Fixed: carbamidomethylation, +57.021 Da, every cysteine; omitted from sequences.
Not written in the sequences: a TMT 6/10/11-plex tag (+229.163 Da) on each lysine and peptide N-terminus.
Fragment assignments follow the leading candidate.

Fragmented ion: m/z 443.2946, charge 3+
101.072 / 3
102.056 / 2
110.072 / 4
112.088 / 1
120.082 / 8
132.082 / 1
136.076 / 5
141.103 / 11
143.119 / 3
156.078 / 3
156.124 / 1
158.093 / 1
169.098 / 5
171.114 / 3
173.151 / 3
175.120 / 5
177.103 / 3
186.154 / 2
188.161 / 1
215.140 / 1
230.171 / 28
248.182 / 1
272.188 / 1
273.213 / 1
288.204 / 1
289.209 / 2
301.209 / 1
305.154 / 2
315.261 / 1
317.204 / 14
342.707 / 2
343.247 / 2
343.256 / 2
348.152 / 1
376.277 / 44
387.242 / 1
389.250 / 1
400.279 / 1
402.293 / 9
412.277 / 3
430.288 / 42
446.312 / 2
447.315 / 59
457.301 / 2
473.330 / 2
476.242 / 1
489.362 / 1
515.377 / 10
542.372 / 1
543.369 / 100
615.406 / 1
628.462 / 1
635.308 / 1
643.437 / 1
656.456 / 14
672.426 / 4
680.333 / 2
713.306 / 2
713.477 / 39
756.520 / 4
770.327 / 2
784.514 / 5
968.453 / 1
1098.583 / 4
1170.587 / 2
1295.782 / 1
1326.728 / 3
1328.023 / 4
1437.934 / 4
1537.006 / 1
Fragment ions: b3 (543.369), y2 (447.315), y1 (376.277), b2 (430.288), b5 (713.477), intact tag (230.171), b4 (656.456), b1 (317.204), int(AP-CO) (141.103), a3 (515.377), a2 (402.293), b6 (784.514), int(AP) (169.098), y5 (672.426), a6 (756.520), int(LG) (171.114), b2-H2O (412.277), int(LG-CO) (143.119), a1 (289.209), a4 (628.462), y4 (615.406)
Proposed sequence: SLILGAPAK
Posterior probability: 0.99
Alternative assignments: n/a
PTMs: only the fixed ones | Elemental formula: C56[13C]8H112N12[15N]2O15 | Share of listed intensity explained: 80% | Backbone bonds with an ion: 8 of 8 | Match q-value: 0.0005 | Protein match: Carbonic anhydrase / acetyltransferase (H16_A1192, Q0KCD8) | Residues: 131-139 | Species: Cupriavidus necator | Observed mass: 1326.862 Da | Order not fixed by the main ion series: none

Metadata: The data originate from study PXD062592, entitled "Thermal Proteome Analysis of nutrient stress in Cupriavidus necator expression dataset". The sample derives from Cupriavidus necator H16. Sample details: strain: H16; material: cells. Protein digestion was performed with trypsin. MS/MS acquired on Q Exactive. These are deconvoluted peaks, so an ion of higher charge, the precursor included, can appear at its 1+ m/z.